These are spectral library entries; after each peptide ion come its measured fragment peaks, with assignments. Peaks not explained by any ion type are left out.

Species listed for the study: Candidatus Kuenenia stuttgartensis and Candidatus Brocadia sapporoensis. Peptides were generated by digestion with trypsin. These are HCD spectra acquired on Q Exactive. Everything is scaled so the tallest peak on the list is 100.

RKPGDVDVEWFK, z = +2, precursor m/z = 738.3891
120.08,51% = imm F
129.10,73% = y1-H2O
130.09,46% = y1-NH3
147.11,70% = y1
159.09,100% = imm W
187.11,5% = internal-DV-CO
215.10,6% = internal-DV
229.12,6% = internal-VE
268.18,11% = b2-NH3
276.17,13% = y2-H2O
285.20,16% = b2
294.18,83% = y2
306.16,13% = internal-WF-CO
334.16,6% = internal-WF
384.70,12% = b7^2+
434.24,11% = b8^2+
480.26,37% = y3
484.21,7% = internal-PGDVD
498.76,27% = b9^2+
537.28,6% = b5-NH3
554.31,39% = b5
591.80,16% = b10^2+
609.31,9% = y4
653.38,5% = b6
665.33,11% = b11^2+
708.37,18% = y5
729.88,5% = prec-NH3^2+
751.38,6% = b7-NH3
768.40,54% = b7
867.47,14% = b8
922.47,7% = y7
968.52,16% = a9
979.49,7% = b9-NH3
996.51,88% = b9
1154.60,26% = a10
1182.59,33% = b10
1191.57,8% = y10
1301.67,16% = a11
1329.67,14% = b11
ID confidence: firm